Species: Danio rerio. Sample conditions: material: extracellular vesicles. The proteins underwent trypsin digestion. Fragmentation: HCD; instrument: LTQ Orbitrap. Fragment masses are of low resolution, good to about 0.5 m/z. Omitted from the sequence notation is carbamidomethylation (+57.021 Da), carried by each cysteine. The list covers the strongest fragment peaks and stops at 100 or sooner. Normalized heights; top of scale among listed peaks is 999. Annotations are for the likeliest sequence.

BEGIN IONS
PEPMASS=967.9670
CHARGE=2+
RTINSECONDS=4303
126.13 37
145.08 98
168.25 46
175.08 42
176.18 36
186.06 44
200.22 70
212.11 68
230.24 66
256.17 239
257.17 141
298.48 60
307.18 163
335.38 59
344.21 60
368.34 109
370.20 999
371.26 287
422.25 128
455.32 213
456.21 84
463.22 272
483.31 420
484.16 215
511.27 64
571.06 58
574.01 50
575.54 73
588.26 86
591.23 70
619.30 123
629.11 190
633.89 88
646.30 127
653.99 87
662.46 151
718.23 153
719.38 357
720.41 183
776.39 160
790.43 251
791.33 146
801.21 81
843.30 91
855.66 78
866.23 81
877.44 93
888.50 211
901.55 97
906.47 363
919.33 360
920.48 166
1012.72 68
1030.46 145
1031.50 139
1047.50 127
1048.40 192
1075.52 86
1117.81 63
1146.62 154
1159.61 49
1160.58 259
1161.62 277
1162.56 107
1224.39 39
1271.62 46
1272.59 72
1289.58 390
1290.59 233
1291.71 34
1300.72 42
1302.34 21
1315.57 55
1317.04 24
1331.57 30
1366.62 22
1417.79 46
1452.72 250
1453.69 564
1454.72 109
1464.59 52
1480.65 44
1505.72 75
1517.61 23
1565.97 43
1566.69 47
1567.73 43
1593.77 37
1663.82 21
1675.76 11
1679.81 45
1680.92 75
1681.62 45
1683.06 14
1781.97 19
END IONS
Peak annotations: 307.18 -> y2 +CK | 463.22 -> y4 +GV | 591.23 -> y5 +Q | 662.46 -> y6 +A | 719.38 -> y7 +G | 790.43 -> y8 +A | 919.33 -> y9 +E | 1047.50 -> y10 +Q | 1160.58 -> y11 +L | 1289.58 -> y12 +E | 1452.72 -> y13 +Y | 1679.81 -> y15 +NI | 256.17 -> b2 +[Delta:H(2)C(2)]-TQ | 370.20 -> b3 +N | 483.31 -> b4 +I | 646.30 -> b5 +Y | 888.50 -> b7 +EL | 1030.46 -> y10-NH3 | 1271.62 -> y12-H2O | 1272.59 -> y12-NH3 | 455.32 -> a4 | 371.26 -> b3 M+1 | 720.41 -> y7 M+1 | 791.33 -> y8 M+1 | 920.48 -> y9 M+1 | 1290.59 -> y12 M+1
Matches: {"[Delta:H(2)C(2)]-TQNIYELQEAGAQGVCK": "90%"}
Modifications: an acetaldehyde adduct on the N-terminus | Precursor mass error: -0.5 ppm | Explained intensity: 51% | Cleavages seen: 13 of 16 | Protein match: Vitellogenin 2 (vtg2, Q1MTC4) | Organism: Danio rerio | Measured neutral mass: 1933.919 Da